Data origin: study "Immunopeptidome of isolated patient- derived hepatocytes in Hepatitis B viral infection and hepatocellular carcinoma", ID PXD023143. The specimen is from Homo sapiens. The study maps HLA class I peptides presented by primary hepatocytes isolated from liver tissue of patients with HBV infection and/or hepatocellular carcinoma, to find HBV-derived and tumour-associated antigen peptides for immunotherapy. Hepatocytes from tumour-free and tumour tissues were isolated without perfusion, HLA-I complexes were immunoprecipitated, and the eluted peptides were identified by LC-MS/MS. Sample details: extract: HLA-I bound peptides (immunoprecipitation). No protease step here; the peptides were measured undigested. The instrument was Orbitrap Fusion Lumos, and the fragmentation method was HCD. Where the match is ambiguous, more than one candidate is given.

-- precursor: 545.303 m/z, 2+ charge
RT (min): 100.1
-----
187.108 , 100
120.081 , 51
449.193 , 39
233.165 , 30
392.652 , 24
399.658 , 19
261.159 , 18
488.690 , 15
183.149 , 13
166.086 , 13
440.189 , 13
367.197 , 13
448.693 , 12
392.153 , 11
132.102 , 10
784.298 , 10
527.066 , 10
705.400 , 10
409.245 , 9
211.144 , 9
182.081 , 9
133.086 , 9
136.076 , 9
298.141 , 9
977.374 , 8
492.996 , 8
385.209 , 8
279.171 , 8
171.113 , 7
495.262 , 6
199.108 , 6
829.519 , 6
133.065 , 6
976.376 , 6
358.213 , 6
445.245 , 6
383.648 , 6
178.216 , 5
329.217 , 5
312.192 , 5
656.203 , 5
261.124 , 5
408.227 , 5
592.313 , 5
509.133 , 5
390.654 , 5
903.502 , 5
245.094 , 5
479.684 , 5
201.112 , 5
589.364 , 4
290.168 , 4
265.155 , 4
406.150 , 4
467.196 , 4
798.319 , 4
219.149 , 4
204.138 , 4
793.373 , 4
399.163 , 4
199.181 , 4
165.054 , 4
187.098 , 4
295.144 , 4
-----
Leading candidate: FLFSPLPTPA - 99%
Chemical formula: C55H80N10O13
Theoretical neutral mass: 1088.5906 Da
Explained intensity: 40%
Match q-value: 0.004
From protein: Long-chain-fatty-acid--CoA ligase 5 (ACSL5, Q9ULC5)
Residues whose order the peaks leave open: F1-L2, P7-T8, P9-A10
Fragment annotation:
ion	m/z
y2 +PA	187.108
y4 +PT	385.209
b2 +FL	261.159
b3 +F	408.227
b4 +S	495.262
b5 +P	592.313
b6 +L	705.400
b8 +PT	903.502
y4-H2O	367.197
a2	233.165
internal LPT	312.192
internal PLPT	409.245
internal LFSP	445.245
immonium F	120.081